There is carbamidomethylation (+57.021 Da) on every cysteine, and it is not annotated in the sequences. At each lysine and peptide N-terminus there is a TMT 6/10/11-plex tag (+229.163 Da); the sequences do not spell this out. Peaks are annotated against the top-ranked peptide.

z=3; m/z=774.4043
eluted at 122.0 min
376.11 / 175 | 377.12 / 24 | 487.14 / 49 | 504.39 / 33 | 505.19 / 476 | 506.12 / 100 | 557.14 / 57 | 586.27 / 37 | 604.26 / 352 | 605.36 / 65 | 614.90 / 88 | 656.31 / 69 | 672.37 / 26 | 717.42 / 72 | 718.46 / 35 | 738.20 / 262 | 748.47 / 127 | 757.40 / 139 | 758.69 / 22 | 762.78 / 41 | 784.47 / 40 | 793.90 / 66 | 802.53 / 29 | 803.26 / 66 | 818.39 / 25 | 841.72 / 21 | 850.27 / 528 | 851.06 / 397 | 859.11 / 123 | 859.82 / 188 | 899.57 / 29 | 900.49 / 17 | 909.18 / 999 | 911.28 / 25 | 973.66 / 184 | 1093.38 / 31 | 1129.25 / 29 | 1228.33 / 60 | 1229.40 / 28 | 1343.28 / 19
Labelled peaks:
  376.11 y1
  377.12 y1 iso1
  487.14 y2-H2O
  505.19 y2
  506.12 y2 iso1
  557.14 b3
  586.27 y3-H2O
  604.26 y3
  605.36 y3 iso1
  614.90 b9++
  656.31 b4
  672.37 b10++
  717.42 y4
  718.46 y4 iso1
  784.47 b5
  793.90 b12-H2O++
  818.39 y5
  850.27 b13-H2O++
  859.82 b13++
  899.57 b6
  900.49 b6 iso1
  909.18 b14++
  973.66 b15++
  1093.38 y7
  1129.25 b8
  1228.33 b9
  1229.40 b9 iso1
Best candidate: DVIVQDDDVDCTLVEK, 0.99
Mods: only the fixed ones
Molecular formula: C93[13C]8H167N21[15N]2O36S
Monoisotopic mass: 2320.1874 Da
Precursor error: +1.6 ppm
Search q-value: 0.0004

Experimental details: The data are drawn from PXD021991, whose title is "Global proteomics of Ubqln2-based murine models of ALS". Species in the dataset: Homo sapiens and Mus musculus. The sample: material: hippocampus; tmt channels: Ubqln2 knockout and wild type littermates mixed; method: TMT10-plex SPS-MS3, Orbitrap Fusion; fraction: 5. The enzyme used for digestion was trypsin. Fragmentation technique: CID. Fragments were measured at unit resolution, so match them within 0.5 m/z.